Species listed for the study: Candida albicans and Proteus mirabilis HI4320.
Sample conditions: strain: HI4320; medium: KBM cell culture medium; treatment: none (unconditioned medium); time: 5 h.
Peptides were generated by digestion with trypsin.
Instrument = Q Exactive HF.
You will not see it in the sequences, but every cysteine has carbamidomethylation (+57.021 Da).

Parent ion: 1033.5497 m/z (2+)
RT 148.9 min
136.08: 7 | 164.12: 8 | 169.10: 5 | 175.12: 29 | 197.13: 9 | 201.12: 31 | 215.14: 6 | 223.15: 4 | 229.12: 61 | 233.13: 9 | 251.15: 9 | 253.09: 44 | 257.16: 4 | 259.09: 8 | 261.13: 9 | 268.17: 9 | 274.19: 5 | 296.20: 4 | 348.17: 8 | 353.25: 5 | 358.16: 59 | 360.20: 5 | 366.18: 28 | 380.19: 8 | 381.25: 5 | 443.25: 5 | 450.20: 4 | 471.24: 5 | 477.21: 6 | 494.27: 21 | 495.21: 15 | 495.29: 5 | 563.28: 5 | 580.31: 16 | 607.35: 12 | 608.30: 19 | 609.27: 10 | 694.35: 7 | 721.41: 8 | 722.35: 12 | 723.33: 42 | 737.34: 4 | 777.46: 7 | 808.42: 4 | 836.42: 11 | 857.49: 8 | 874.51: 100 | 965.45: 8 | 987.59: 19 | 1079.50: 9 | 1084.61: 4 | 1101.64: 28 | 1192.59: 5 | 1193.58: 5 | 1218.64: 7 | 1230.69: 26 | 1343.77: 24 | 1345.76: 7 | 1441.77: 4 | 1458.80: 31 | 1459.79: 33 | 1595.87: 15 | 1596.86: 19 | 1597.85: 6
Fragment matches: 874.51 y8, 229.12 b2, 358.16 b3, 253.09 internal HD, 723.33 b6, 1459.79 y13 13C, 1458.80 y13, 201.12 a2, 175.12 y1, 366.18 internal IHD, 1101.64 y10, 1230.69 y11, 1343.77 y12, 494.27 y4, 987.59 y9, 1596.86 y14 13C, 608.30 b5, 580.31 a5, 1595.87 y14, 607.35 y5, 836.42 b7, 268.17 internal LPG, 1079.50 b9, 251.15 internal IH, 965.45 b8, 857.49 y8-NH3, 259.09 internal EE, 380.19 internal EIH, 777.46 y7, 136.08 immonium Y, 274.19 y2, 443.25 a4, 471.24 b4, 1193.58 b10 13C, 381.25 internal LPGL, 1192.59 b10, 808.42 a7, 1084.61 y10-NH3, 223.15 internal IH-CO, 257.16 y2-NH3, 1441.77 y13-NH3
Best hit: VEEIHDLENLPGLIGYVR, 99%
PTMs: none
Molecular formula: C93H148N24O29
Monoisotopic mass: 2065.0844 Da
Explained intensity: 83%
Cleavages seen: 14 of 17
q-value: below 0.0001
Organism: Proteus mirabilis
Neutral mass: 2065.085 Da